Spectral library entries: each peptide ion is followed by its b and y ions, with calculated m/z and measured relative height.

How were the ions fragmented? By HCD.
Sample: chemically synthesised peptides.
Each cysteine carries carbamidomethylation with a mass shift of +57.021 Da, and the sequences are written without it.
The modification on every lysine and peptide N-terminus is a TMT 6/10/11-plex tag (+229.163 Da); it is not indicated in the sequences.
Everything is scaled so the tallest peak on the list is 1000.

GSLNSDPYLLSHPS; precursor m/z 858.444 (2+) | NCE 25
203.10: 288 <y2>; 340.16: 200 <y3>; 427.19: 175 <y4>; 757.40: 950 <b12++>; 803.41: 1000 <b6>
913.48: 525 <y8>; 1176.61: 200 <b9>; 1289.69: 200 <b10>; 1376.73: 300 <b11>

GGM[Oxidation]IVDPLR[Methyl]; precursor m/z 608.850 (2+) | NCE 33
189.13: 190 <y1>; 287.19: 10 <b1>; 399.27: 1000 <y3>; 491.25: 10 <b3>; 604.33: 20 <b4>
703.40: 20 <b5>; 818.43: 280 <b6>; 1028.56: 20 <b8>

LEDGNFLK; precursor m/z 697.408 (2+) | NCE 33
343.25: 340 <b1>; 376.28: 510 <y1>; 472.30: 280 <b2>; 489.36: 180 <y2>; 587.32: 1000 <b3>
636.43: 130 <y3>; 644.35: 50 <b4>; 750.47: 50 <y4>; 758.39: 180 <b5>; 807.49: 790 <y5>
905.46: 180 <b6>; 922.52: 190 <y6>; 1018.54: 180 <b7>; 1051.56: 240 <y7>

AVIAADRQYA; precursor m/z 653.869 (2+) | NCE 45
253.12: 80 <y2>; 301.21: 1000 <b1>; 400.28: 950 <b2>; 463.78: 150 <b7++>; 513.36: 740 <b3>
537.28: 550 <y4>; 584.40: 730 <b4>; 652.30: 40 <y5>; 655.43: 210 <b5>; 723.34: 100 <y6>
770.46: 330 <b6>; 794.38: 120 <y7>; 907.46: 100 <y8>; 926.56: 40 <b7>; 1006.53: 110 <y9>

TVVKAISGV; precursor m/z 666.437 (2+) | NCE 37
118.09: 20 <y1>; 175.11: 30 <y2>; 262.14: 50 <y3>; 331.22: 380 <b1>; 430.29: 300 <b2>
443.81: 400 <b4++>; 479.33: 1000 <b5++>; 529.35: 240 <b3>; 535.87: 940 <b6++>; 579.39: 430 <b7++>
607.90: 210 <b8++>; 803.52: 170 <y6>; 886.61: 30 <b4>; 902.59: 100 <y7>; 957.65: 20 <b5>
1001.66: 110 <y8>

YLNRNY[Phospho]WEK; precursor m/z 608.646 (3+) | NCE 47
376.28: 1000 <y1>; 388.73: 170 <b4++>; 393.23: 970 <b1>; 445.76: 110 <b5++>; 505.32: 700 <y2>
506.32: 610 <b2>; 567.27: 30 <b6++>; 620.36: 280 <b3>; 691.40: 200 <y3>; 1048.47: 40 <y5>

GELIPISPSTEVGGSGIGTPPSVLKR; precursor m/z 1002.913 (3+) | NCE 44
175.12: 100 <y1>; 287.19: 70 <b1>; 416.23: 840 <b2>; 464.81: 30 <y6++>; 513.34: 60 <y7++>
529.32: 1000 <b3>; 532.38: 30 <y2>; 642.40: 850 <b4>; 645.46: 20 <y3>; 739.46: 70 <b5>
744.53: 20 <y4>; 831.56: 20 <y5>; 852.54: 150 <b6>; 928.61: 70 <y6>; 939.57: 100 <b7>
1025.67: 180 <y7>; 1126.71: 10 <y8>; 1183.74: 80 <y9>; 1296.82: 10 <y10>; 1353.84: 20 <y11>
1497.90: 10 <y13>; 1554.92: 50 <y14>; 1653.98: 20 <y15>

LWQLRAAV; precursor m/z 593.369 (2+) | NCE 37
118.09: 103 <y1>; 189.12: 138 <y2>; 260.16: 34 <y3>; 265.18: 34 <y5++>; 343.25: 604 <b1>
416.26: 86 <y4>; 463.79: 724 <b5++>; 499.31: 121 <b6++>; 529.35: 517 <y5>; 534.83: 224 <b7++>
657.40: 1000 <y6>; 770.48: 293 <b4>; 843.48: 672 <y7>

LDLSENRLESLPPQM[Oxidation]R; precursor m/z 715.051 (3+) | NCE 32
175.12: 500 <y1>; 343.25: 167 <b1>; 458.28: 667 <b2>; 529.30: 333 <b7++>; 644.32: 333 <y5>
650.36: 500 <b9++>; 658.40: 167 <b4>; 678.86: 500 <y11++>; 750.42: 1000 <b11++>; 787.44: 667 <b5>
843.44: 333 <y14++>; 844.43: 167 <y7>; 911.50: 500 <b14++>

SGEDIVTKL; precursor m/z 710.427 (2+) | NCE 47
317.20: 130 <b1>; 374.22: 70 <b2>; 489.36: 110 <y2>; 503.27: 110 <b3>; 590.41: 120 <y3>
618.29: 1000 <b4>; 689.48: 70 <y4>; 731.38: 180 <b5>; 802.56: 20 <y5>; 830.45: 80 <b6>
931.49: 20 <b7>

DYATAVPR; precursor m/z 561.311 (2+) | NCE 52
175.12: 710 <y1>; 272.17: 660 <y2>; 345.20: 930 <b1>; 371.24: 70 <y3>; 442.28: 90 <y4>
508.26: 740 <b2>; 543.32: 50 <y5>; 579.30: 1000 <b3>; 614.36: 50 <y6>; 680.35: 790 <b4>
751.38: 220 <b5>; 777.43: 250 <y7>